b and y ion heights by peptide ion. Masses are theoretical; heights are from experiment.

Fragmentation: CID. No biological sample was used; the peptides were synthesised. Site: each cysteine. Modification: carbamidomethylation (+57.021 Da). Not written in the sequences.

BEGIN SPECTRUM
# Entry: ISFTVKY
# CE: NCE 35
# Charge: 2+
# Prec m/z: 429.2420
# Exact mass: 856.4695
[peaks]
[182.081,43] = y1, [201.123,37] = b2, [310.176,8] = y2, [329.184,13] = y5²⁺, [338.705,20] = b6²⁺, [348.192,7] = b3, [409.245,10] = y3, [449.239,5] = b4
[510.292,23] = y4, [548.308,20] = b5, [657.361,100] = y5, [676.403,50] = b6, [744.393,35] = y6
END SPECTRUM

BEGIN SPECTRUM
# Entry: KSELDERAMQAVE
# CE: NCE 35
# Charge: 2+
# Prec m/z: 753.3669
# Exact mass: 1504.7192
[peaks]
[446.225,1] = y4, [458.261,1] = b4, [530.758,1] = b9²⁺, [573.288,13] = b5, [577.265,1] = y5, [594.788,16] = b10²⁺, [630.306,28] = b11²⁺, [679.840,100] = b12²⁺
[689.319,2] = y12²⁺, [702.330,2] = b6, [804.403,3] = y7, [858.432,3] = b7, [929.469,2] = b8, [933.446,18] = y8, [1048.473,6] = y9, [1060.509,8] = b9
[1161.557,3] = y10, [1188.568,3] = b10, [1259.605,2] = b11, [1290.599,3] = y11, [1377.631,9] = y12
END SPECTRUM

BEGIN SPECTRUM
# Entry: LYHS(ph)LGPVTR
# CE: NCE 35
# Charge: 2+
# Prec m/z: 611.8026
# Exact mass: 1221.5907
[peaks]
[175.119,2] = y1, [265.158,18] = y5²⁺, [276.167,9] = y2, [277.155,5] = b2, [321.700,1] = y6²⁺, [347.652,25] = b5²⁺, [375.235,2] = y3, [376.162,2] = b6²⁺
[414.214,21] = b3, [424.689,83] = b7²⁺, [472.288,23] = y4, [473.729,100] = y8²⁺, [474.223,26] = b8²⁺, [524.747,4] = b9²⁺, [529.309,65] = y5, [555.261,21] = y9²⁺
[581.212,12] = b4, [642.393,17] = y6, [694.296,9] = b5, [751.317,13] = b6, [809.392,17] = y7, [848.370,8] = b7, [946.451,7] = y8, [947.439,7] = b8
[1048.486,1] = b9
END SPECTRUM

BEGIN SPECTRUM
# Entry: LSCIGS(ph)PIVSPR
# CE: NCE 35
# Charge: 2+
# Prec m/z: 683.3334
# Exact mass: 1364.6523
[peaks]
[201.123,1] = b2, [272.172,15] = y2, [359.204,100] = y3, [361.154,14] = b3, [418.207,1] = y7²⁺, [458.272,20] = y4, [474.238,12] = b4, [503.260,4] = y9²⁺
[531.260,22] = b5, [571.356,8] = y5, [583.275,45] = y10²⁺, [626.791,24] = y11²⁺, [668.409,55] = y6, [698.258,2] = b6, [795.311,10] = b7, [835.407,17] = y7
[892.429,56] = y8, [908.395,4] = b8, [1005.513,13] = y9, [1007.463,23] = b9, [1094.495,6] = b10, [1165.544,2] = y10, [1191.548,4] = b11
END SPECTRUM

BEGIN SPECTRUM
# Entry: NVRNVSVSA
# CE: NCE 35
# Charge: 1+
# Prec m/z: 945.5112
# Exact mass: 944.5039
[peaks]
[363.187,2] = y4, [370.220,31] = b3, [462.256,8] = y5, [484.263,19] = b4, [576.299,3] = y6, [583.331,13] = b5, [670.363,20] = b6, [732.400,24] = y7
[769.432,30] = b7, [831.468,27] = y8, [856.464,100] = b8
END SPECTRUM

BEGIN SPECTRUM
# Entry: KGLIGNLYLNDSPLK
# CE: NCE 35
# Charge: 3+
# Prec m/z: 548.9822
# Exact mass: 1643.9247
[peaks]
[260.197,1] = y2, [337.179,3] = y6²⁺, [348.724,9] = b7²⁺, [357.250,13] = y3, [393.721,36] = y7²⁺, [430.255,27] = b8²⁺, [444.282,15] = y4, [469.313,1] = b5
[475.253,34] = y8²⁺, [486.797,100] = b9²⁺, [531.795,7] = y9²⁺, [559.309,18] = y5, [583.356,9] = b6, [601.332,16] = b11²⁺, [617.327,2] = y11²⁺, [644.848,11] = b12²⁺
[673.352,90] = y6, [673.869,26] = y12²⁺, [693.375,3] = b13²⁺, [696.440,42] = b7, [730.411,2] = y13²⁺, [749.917,14] = b14²⁺, [786.436,32] = y7, [859.504,38] = b8
[949.499,9] = y8, [972.588,2] = b9
END SPECTRUM

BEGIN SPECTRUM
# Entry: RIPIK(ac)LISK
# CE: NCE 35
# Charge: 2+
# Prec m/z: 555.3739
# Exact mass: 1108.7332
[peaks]
[234.145,32] = y2, [270.192,5] = b2, [325.721,25] = b5²⁺, [347.229,13] = y3, [382.263,28] = b6²⁺, [420.781,2] = y7²⁺, [438.805,5] = b7²⁺, [460.313,11] = y4
[480.329,10] = b4, [482.321,9] = b8²⁺, [630.419,6] = y5, [650.435,34] = b5, [763.519,63] = b6, [840.555,15] = y7, [876.603,100] = b7, [953.639,8] = y8
[963.635,32] = b8
END SPECTRUM

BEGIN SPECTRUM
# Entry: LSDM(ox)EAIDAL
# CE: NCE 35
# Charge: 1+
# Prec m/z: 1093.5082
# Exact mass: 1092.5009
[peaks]
[463.186,4] = b4, [592.228,7] = b5, [631.330,1] = y6, [663.265,27] = b6, [776.349,53] = b7, [778.365,13] = y7, [891.376,45] = b8, [893.392,4] = y8
[962.414,100] = b9, [980.424,2] = y9
END SPECTRUM

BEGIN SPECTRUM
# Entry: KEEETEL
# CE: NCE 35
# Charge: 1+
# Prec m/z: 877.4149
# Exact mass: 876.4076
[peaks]
[362.192,1] = y3, [387.187,3] = b3, [491.235,4] = y4, [516.230,14] = b4, [617.278,8] = b5, [620.277,11] = y5, [746.320,100] = b6, [749.320,2] = y6
END SPECTRUM

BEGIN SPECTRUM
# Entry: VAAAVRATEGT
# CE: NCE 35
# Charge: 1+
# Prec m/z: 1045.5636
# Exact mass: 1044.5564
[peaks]
[313.187,2] = b4, [412.255,4] = b5, [568.357,17] = b6, [634.315,3] = y6, [639.394,4] = b7, [733.384,3] = y7, [740.441,6] = b8, [804.421,3] = y8
[869.484,100] = b9, [875.458,4] = y9, [926.505,20] = b10
END SPECTRUM

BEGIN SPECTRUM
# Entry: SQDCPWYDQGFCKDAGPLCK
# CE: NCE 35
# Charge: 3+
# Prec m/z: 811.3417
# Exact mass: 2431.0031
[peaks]
[331.125,5] = b3, [491.155,7] = b4, [517.280,1] = y4, [524.749,2] = y9²⁺, [574.302,3] = y5, [598.284,1] = y10²⁺, [626.794,4] = y11²⁺, [645.339,5] = y6
[690.824,8] = y12²⁺, [748.337,12] = y13²⁺, [760.366,3] = y7, [774.288,4] = b6, [829.869,9] = y14²⁺, [894.343,3] = b14²⁺, [922.908,7] = y15²⁺, [937.351,2] = b7
[971.435,100] = y16²⁺, [1051.450,33] = y17²⁺, [1052.378,30] = b8, [1108.964,93] = y18²⁺, [1143.456,1] = b19²⁺, [1252.581,2] = y11
END SPECTRUM

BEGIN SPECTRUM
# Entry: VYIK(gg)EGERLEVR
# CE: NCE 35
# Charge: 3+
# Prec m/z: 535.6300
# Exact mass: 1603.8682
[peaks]
[263.139,16] = b2, [274.187,7] = y2, [336.711,1] = y5²⁺, [376.223,2] = b3, [401.233,1] = y6²⁺, [403.230,1] = y3, [429.743,9] = y7²⁺, [494.265,12] = y8²⁺
[516.314,4] = y4, [615.333,49] = y9²⁺, [618.361,2] = b4, [666.351,6] = b10²⁺, [671.875,100] = y10²⁺, [672.415,58] = y5, [747.404,2] = b5, [753.407,29] = y11²⁺
END SPECTRUM